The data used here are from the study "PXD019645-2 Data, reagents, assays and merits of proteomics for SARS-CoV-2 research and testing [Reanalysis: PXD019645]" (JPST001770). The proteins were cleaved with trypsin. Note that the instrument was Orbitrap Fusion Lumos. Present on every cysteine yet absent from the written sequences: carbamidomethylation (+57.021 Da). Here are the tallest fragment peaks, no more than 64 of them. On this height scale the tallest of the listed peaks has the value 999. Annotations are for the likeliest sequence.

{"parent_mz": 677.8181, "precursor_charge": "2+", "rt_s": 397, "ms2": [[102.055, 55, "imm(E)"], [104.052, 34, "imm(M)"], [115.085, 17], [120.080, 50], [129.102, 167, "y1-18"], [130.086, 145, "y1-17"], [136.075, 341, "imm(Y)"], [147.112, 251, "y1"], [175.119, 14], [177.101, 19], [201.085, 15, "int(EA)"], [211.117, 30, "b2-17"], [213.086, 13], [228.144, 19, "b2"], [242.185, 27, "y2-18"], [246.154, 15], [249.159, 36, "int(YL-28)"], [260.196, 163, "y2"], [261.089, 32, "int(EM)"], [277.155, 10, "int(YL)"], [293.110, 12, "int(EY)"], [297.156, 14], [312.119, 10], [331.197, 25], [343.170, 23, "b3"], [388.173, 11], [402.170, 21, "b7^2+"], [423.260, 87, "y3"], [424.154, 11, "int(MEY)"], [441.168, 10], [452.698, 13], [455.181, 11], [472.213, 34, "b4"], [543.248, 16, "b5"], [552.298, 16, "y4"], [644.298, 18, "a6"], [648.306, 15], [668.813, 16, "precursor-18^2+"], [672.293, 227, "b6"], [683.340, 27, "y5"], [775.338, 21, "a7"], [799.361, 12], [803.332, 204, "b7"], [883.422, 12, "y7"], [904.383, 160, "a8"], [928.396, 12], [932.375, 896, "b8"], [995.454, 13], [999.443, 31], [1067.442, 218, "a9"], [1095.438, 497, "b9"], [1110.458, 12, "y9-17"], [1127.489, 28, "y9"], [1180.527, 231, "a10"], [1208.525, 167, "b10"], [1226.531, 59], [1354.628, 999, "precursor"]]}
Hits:
1. ARDEAEMEYLK, 99%
Chemical formula: C57H91N15O21S
Calculated mass: 1353.6235 Da
Intensity explained: 94%
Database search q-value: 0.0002
Order not fixed by the main ion series: A1-R2